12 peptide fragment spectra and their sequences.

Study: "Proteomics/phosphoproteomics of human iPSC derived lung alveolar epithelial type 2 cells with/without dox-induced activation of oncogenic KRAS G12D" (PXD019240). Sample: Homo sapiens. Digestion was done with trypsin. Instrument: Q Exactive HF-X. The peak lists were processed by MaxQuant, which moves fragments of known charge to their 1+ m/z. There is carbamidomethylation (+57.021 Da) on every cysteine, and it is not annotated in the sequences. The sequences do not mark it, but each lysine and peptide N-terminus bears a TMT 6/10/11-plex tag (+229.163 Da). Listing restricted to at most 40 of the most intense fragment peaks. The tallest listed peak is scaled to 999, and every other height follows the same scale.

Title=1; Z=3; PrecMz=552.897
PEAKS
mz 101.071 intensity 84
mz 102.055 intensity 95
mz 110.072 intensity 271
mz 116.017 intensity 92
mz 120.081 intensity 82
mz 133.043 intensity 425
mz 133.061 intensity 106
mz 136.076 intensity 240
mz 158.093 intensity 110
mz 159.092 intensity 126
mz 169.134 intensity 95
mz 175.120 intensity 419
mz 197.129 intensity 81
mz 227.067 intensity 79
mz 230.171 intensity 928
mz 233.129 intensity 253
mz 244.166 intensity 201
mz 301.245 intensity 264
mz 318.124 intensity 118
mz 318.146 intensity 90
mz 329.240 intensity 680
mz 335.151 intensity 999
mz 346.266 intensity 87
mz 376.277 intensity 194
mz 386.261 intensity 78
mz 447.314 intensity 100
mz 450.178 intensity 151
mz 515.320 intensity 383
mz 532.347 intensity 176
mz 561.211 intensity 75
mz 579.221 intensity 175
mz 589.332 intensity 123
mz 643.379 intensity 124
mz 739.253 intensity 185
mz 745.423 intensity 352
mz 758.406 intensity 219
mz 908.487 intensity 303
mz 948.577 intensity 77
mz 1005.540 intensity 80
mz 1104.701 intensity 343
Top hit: VWQDCCEDCR (prob. 0.99)
Elemental formula: C63[13C]4H102N19[15N]O23S3
Calculated monoisotopic mass: 1655.6693 Da
Taxon: Homo sapiens
Ions assigned: y1+ +R (175.12), y2+ +C (335.15), y3+ +D (450.18), y4+ +E (579.22), y5+ +C (739.25), b1+ +V (329.24), b2+ +W (515.32), b3+ +Q (643.38), b4+ +D (758.41), y1-NH3+ (158.09), y2-NH3+ (318.12), y4-H2O+ (561.21), a1+ (301.25), imm Q (101.07), imm E (102.06), imm C(cam) (133.04), imm W (159.09), cleaved tag (230.17)

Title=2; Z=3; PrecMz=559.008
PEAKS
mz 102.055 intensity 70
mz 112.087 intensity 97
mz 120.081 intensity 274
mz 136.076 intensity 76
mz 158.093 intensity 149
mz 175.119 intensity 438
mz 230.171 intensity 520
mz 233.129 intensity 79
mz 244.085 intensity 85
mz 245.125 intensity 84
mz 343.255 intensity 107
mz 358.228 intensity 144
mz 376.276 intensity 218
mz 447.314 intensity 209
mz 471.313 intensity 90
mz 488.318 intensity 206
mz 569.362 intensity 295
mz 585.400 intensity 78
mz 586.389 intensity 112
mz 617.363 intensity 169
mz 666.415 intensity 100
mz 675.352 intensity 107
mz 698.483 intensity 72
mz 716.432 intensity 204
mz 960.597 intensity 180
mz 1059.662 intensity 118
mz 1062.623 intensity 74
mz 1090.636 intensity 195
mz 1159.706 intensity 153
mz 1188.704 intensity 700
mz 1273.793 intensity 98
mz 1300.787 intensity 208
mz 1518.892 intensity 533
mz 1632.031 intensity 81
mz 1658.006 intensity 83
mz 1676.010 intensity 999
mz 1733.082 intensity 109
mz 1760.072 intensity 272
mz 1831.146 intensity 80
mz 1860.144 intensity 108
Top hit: LSRPYLVELLSR (prob. 0.99)
Elemental formula: C74[13C]4H132N19[15N]O20
Calculated monoisotopic mass: 1674.0031 Da
Taxon: Homo sapiens
Ions assigned: y1+ +R (175.12), y4+ +LLS (488.32), y5+ +E (617.36), y6+ +V (716.43), b1+ +L (343.26), b3+ +SR (586.39), b9+ (1300.79), y1-NH3+ (158.09), y2-NH3+ (245.13), b3-NH3+ (569.36), b4-NH3+ (666.42), imm E (102.06), imm R-NH3 (112.09), imm Y (136.08), cleaved tag (230.17)

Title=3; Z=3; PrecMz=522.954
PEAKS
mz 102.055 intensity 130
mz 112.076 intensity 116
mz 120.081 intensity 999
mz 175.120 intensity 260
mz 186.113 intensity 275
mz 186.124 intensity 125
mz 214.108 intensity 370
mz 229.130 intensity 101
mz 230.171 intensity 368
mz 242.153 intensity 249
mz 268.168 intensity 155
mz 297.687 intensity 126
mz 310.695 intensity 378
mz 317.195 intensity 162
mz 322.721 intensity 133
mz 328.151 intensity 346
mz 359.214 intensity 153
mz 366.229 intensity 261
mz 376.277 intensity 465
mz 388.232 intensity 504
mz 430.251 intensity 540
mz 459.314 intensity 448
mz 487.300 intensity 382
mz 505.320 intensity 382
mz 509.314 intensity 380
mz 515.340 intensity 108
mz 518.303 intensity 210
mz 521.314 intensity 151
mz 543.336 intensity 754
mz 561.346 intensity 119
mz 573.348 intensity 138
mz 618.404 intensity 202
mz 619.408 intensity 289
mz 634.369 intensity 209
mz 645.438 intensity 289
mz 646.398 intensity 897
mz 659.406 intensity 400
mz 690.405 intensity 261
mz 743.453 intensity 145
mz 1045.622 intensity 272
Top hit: EALFNEFVAAAR (prob. 0.99)
Elemental formula: C69[13C]4H112N17[15N]O20
Calculated monoisotopic mass: 1565.8405 Da
Taxon: Homo sapiens
Ions assigned: y1+ +R (175.12), y3+ +AA (317.20), y4+ +A (388.23), y5+ +V (487.30), y6+ +F (634.37), b1+ +E (359.21), b2+ +A (430.25), b3+ +L (543.34), b4+ +F (690.41), y2-NH3+ (229.13), a3+ (515.34), internal-VAA (242.15), imm E (102.06), imm F (120.08), cleaved tag (230.17)

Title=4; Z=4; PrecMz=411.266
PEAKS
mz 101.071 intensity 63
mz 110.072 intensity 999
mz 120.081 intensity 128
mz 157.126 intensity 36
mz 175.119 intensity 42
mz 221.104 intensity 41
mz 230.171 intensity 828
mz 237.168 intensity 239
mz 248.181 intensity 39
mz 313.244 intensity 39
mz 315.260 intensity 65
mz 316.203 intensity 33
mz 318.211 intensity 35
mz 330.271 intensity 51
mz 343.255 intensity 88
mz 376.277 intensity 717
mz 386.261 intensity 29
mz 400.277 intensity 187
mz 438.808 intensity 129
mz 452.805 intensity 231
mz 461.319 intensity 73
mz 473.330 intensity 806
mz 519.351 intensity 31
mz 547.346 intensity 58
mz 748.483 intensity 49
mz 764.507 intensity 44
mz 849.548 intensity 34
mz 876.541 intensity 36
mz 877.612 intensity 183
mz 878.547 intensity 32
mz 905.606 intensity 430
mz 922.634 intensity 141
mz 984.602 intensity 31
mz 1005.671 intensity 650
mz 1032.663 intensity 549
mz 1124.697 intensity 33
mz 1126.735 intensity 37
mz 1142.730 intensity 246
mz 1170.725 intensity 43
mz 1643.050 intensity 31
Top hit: IGFKQHPK (prob. 0.99)
Elemental formula: C69[13C]12H131N16[15N]3O16
Calculated monoisotopic mass: 1641.0335 Da
Taxon: Homo sapiens
Ions assigned: y1+ +K (376.28), y2+ +P (473.33), y2++ (237.17), b1+ +I (343.26), b2+ +G (400.28), b3+ +F (547.35), b4++ +K (452.81), b5+ +Q (1032.66), a1+ (315.26), a3+ (519.35), imm Q (101.07), imm H (110.07), imm F (120.08), cleaved tag (230.17)

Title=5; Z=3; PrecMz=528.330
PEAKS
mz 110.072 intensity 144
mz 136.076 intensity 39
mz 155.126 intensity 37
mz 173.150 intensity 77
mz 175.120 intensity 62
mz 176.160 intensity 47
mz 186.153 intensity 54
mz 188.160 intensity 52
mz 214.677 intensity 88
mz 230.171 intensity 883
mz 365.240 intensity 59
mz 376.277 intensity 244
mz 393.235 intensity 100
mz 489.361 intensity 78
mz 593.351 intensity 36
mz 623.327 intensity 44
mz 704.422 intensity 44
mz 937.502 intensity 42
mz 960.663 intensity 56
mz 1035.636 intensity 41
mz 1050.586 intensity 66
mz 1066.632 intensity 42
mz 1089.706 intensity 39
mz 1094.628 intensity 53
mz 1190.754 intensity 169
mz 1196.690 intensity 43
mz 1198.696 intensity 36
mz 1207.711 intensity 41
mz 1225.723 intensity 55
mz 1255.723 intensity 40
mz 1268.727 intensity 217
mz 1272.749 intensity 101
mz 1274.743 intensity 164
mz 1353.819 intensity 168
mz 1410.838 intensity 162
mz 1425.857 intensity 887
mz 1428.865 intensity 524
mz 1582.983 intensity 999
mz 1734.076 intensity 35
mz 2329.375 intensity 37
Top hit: YTENKLK (prob. 0.99)
Elemental formula: C64[13C]12H126N13[15N]3O19
Calculated monoisotopic mass: 1581.9699 Da
Ions assigned: y1+ +K (376.28), y2+ +L (489.36), y4+ +NK (960.66), y5+ +E (1089.71), y6+ +T (1190.75), b1+ +Y (393.24), b3+ +TE (623.33), b5+ +NK (1094.63), b6+ +L (1207.71), a1+ (365.24), a5+ (1066.63), prec+ (1582.98), imm Y (136.08), cleaved tag (230.17)

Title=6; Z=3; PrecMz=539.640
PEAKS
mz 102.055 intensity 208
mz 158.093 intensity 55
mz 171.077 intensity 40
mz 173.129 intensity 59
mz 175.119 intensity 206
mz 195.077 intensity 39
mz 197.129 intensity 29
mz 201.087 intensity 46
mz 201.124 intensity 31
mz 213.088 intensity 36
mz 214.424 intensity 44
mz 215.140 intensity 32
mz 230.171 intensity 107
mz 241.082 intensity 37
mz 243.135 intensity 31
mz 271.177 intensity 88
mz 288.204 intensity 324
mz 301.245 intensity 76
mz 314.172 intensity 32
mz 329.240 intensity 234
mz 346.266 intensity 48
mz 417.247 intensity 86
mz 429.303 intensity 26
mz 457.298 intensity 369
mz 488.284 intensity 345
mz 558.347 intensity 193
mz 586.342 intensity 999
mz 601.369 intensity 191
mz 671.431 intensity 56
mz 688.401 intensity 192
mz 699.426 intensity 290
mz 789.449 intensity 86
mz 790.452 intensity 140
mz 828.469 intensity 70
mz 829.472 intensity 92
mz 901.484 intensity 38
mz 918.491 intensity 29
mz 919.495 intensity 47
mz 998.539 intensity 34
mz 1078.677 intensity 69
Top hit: VQELETSLAELR (prob. 0.99)
Elemental formula: C67[13C]4H122N17[15N]O24
Calculated monoisotopic mass: 1615.8984 Da
Taxon: Homo sapiens
Ions assigned: y1+ +R (175.12), y2+ +L (288.20), y3+ +E (417.25), y4+ +A (488.28), y5+ +L (601.37), y6+ +S (688.40), y7+ +T (789.45), y8+ +E (918.49), b1+ +V (329.24), b2+ +Q (457.30), b3+ +E (586.34), b4+ +L (699.43), b5+ +E (828.47), y1-NH3+ (158.09), y2-NH3+ (271.18), b7-H2O+ (998.54), a1+ (301.25), a2+ (429.30), a3+ (558.35), a4+ (671.43), internal-SL-CO (173.13), internal-AE (201.09), internal-SL (201.12), internal-EL-CO (215.14), internal-EL (243.14), internal-LAE (314.17), imm E (102.06), cleaved tag (230.17)

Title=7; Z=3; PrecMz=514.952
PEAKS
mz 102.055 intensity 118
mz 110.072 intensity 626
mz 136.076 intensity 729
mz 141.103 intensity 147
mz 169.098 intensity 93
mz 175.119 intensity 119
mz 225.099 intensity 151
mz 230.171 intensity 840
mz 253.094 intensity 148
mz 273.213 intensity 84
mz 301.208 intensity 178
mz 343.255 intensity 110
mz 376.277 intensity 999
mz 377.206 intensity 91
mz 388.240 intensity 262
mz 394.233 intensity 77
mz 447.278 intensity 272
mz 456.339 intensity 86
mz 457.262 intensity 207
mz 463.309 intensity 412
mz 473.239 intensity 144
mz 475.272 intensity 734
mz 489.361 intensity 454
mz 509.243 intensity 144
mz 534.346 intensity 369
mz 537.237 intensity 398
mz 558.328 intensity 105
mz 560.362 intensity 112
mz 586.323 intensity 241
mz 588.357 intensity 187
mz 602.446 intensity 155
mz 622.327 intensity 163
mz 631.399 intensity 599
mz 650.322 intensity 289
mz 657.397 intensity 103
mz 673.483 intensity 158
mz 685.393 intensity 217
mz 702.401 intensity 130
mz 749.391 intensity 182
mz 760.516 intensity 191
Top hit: M[+15.9949]CLVYPASK (prob. 0.99)
Elemental formula: C63[13C]8H117N13[15N]2O18S2
Calculated monoisotopic mass: 1541.8352 Da
Taxon: Homo sapiens
Ions assigned: y1+ +K (376.28), y2+ +S (463.31), y3+ +A (534.35), y4+ +P (631.40), b1+ +M[+15.9949] (377.21), b2+ +C (537.24), b3+ +L (650.32), b4+ +V (749.39), b2-CH4SO+ (473.24), b3-CH4SO+ (586.32), b4-CH4SO+ (685.39), a2+ (509.24), a3+ (622.33), internal-PA-CO (141.10), internal-PA (169.10), imm Y (136.08), cleaved tag (230.17)

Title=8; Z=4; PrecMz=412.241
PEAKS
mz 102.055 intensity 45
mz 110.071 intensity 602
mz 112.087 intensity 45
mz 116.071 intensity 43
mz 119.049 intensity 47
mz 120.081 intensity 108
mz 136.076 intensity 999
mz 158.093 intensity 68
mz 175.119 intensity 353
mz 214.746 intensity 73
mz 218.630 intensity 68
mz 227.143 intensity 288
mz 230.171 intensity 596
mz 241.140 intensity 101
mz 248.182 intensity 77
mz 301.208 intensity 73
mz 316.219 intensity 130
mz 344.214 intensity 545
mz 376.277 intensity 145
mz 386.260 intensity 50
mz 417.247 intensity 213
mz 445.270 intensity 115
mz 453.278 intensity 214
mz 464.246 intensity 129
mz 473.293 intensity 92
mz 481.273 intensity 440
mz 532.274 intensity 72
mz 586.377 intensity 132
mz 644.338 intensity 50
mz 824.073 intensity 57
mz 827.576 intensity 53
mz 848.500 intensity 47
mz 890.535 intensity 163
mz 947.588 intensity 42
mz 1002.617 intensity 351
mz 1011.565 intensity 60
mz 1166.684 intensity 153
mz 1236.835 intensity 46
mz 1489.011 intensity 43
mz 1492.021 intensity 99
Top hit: NHYLKDIER (prob. 0.99)
Elemental formula: C68[13C]8H122N18[15N]2O20
Calculated monoisotopic mass: 1644.9353 Da
Taxon: Homo sapiens
Ions assigned: y1+ +R (175.12), y3+ +IE (417.25), y4+ +D (532.27), y5++ +K (445.27), y6+ +L (1002.62), b1+ +N (344.21), b2+ +H (481.27), b2++ (241.14), b3+ +Y (644.34), y1-NH3+ (158.09), b2-NH3+ (464.25), a1+ (316.22), a2+ (453.28), internal-KD (473.29), internal-LKD (586.38), imm E (102.06), imm H (110.07), imm R-NH3 (112.09), imm Y (136.08), cleaved tag (230.17)

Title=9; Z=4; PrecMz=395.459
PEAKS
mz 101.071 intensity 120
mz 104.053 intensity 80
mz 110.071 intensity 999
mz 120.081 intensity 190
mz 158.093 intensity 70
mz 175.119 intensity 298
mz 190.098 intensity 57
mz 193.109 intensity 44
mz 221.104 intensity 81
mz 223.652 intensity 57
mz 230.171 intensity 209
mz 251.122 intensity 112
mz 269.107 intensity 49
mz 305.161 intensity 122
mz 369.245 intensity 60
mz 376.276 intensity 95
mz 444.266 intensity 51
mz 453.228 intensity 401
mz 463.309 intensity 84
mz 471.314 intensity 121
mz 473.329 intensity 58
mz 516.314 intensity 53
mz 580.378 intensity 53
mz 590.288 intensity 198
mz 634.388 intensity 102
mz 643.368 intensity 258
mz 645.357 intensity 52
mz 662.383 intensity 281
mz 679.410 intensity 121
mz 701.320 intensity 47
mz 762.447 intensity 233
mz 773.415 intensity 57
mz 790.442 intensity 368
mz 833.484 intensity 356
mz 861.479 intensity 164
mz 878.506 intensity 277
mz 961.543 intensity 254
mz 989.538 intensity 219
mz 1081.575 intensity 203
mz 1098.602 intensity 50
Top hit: RFEQAQHMFR (prob. 0.99)
Elemental formula: C67[13C]4H108N21[15N]O17S
Calculated monoisotopic mass: 1577.8088 Da
Taxon: Homo sapiens
Ions assigned: y1+ +R (175.12), y3+ +MF (453.23), y4+ +H (590.29), b3+ +RFE (662.38), b4+ +Q (790.44), b5+ +A (861.48), b6+ +Q (989.54), y1-NH3+ (158.09), y2-NH3+ (305.16), y5-NH3+ (701.32), b2-NH3+ (516.31), b3-NH3+ (645.36), b4-NH3+ (773.42), a3+ (634.39), a4+ (762.45), a5+ (833.48), a6+ (961.54), internal-HM (269.11), imm Q (101.07), imm M (104.05), imm H (110.07), imm F (120.08), cleaved tag (230.17)

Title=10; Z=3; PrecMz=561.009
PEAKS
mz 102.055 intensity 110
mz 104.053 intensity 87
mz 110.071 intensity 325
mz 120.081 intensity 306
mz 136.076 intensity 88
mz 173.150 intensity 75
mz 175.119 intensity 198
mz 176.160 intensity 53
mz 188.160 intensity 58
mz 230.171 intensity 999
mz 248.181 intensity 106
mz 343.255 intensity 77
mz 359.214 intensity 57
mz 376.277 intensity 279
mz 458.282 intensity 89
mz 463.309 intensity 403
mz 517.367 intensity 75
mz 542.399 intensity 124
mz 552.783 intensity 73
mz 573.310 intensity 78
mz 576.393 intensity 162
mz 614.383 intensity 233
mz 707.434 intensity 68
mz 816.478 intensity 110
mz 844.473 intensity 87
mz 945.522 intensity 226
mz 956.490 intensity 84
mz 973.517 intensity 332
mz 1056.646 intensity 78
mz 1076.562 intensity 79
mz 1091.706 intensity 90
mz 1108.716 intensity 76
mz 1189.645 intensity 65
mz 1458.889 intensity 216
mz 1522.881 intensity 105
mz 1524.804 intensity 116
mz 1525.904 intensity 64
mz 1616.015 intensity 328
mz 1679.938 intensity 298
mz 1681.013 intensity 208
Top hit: EVDVFKEK (prob. 0.90)
Elemental formula: C69[13C]12H132N13[15N]3O21
Calculated monoisotopic mass: 1680.0067 Da
Taxon: Homo sapiens
Ions assigned: y1+ +K (376.28), y5+ (1108.72), b1+ +E (359.21), b2+ +V (458.28), b3+ +D (573.31), prec+ (1681.01), imm E (102.06), imm F (120.08), cleaved tag (230.17)

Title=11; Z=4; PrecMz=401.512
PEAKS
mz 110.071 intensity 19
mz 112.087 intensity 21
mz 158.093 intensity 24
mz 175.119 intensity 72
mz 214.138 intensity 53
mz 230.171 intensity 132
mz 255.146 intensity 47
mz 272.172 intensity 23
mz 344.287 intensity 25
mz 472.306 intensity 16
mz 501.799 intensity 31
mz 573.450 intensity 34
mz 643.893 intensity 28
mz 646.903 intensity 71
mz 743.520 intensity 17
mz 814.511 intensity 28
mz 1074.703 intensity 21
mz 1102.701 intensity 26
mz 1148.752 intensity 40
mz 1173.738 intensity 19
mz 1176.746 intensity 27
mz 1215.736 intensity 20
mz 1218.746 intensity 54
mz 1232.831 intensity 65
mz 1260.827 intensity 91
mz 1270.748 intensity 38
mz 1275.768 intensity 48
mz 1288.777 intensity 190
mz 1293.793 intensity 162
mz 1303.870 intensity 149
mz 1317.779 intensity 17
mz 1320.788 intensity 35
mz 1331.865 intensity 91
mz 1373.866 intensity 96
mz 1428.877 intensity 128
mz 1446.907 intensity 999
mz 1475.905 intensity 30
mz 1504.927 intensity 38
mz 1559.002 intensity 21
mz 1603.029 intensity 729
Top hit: KGVAEQKR (prob. 0.90)
Elemental formula: C62[13C]12H130N17[15N]3O18
Calculated monoisotopic mass: 1602.0186 Da
Taxon: Homo sapiens
Ions assigned: y1+ +R (175.12), b3+ +KGV (743.52), b5++ +AE (472.31), y1-NH3+ (158.09), prec+ (1603.03), imm R-NH3 (112.09), cleaved tag (230.17)

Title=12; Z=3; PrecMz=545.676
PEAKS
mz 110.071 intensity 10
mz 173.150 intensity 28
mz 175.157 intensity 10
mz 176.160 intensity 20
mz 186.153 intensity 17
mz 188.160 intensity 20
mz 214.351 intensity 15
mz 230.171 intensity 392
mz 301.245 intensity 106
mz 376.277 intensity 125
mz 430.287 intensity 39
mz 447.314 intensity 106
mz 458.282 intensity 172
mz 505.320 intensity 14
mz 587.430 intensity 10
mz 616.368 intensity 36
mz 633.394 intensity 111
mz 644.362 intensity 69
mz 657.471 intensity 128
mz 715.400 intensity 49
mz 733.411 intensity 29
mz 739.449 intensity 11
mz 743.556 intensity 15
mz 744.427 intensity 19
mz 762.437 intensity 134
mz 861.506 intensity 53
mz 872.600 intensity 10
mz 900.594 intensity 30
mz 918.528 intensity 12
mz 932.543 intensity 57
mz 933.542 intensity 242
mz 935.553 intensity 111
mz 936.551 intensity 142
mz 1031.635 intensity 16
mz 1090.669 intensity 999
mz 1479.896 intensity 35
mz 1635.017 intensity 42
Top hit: KALEMVEK (prob. 0.90)
Elemental formula: C65[13C]12H134N13[15N]3O19S
Calculated monoisotopic mass: 1634.0045 Da
Taxon: Homo sapiens
Ions assigned: y1+ +K (376.28), y2+ +E (505.32), b1+ +K (587.43), b4+ +ALE (900.59), b5+ +M (1031.64), a3+ (743.56), a4+ (872.60), prec+ (1635.02), cleaved tag (230.17)